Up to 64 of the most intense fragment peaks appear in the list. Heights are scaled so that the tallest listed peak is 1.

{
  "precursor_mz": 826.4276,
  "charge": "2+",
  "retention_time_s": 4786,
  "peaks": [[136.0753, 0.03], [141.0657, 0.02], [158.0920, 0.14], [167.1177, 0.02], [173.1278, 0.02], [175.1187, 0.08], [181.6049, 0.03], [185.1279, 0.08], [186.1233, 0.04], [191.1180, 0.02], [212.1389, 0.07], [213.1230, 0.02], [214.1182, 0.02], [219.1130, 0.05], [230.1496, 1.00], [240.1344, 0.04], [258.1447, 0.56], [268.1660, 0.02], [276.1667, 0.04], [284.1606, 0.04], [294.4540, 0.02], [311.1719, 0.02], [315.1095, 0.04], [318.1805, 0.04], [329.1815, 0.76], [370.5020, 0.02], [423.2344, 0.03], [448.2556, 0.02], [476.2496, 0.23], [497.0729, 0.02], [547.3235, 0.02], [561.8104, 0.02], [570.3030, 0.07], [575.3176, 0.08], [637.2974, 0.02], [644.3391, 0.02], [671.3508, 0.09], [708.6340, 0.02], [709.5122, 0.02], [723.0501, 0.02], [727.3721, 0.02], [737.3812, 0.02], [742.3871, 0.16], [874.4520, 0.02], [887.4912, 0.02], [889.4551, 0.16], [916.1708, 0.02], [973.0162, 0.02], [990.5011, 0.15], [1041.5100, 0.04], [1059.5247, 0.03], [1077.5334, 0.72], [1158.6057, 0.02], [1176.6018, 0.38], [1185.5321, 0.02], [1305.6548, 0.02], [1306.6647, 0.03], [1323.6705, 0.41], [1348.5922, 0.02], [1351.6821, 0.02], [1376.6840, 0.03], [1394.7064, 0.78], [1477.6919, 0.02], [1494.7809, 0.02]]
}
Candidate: [+57.0215]-TVAFVSTFATFFTR (fair)
Annotated peaks: y1 +R (175.1187) | y2 +T (276.1667) | y3 +F (423.2344) | y4 +F (570.3030) | y5 +T (671.3508) | y6 +A (742.3871) | y7 +F (889.4551) | y8 +T (990.5011) | y9 +S (1077.5334) | y10 +V (1176.6018) | y11 +F (1323.6705) | y12 +A (1394.7064) | b2 +[+57.0215]-TV (258.1447) | b3 +A (329.1815) | b4 +F (476.2496) | b5 +V (575.3176) | b12 (1376.6840) | y1-17 (158.0920) | y9-18 (1059.5247) | y11-18 (1305.6548) | b2-18 (240.1344) | b3-18 (311.1719) | b6-18 (644.3391) | a2 (230.1496) | a4 (448.2556) | a5 (547.3235) | int. AF-28 (191.1180) | int. AF (219.1130) | int. VAF (318.1805) | y11-18 iso1 (1306.6647)

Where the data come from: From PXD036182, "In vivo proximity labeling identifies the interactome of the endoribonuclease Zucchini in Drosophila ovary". The sample derives from Drosophila melanogaster. Proteins were digested with trypsin. Setup: Orbitrap Eclipse, HCD.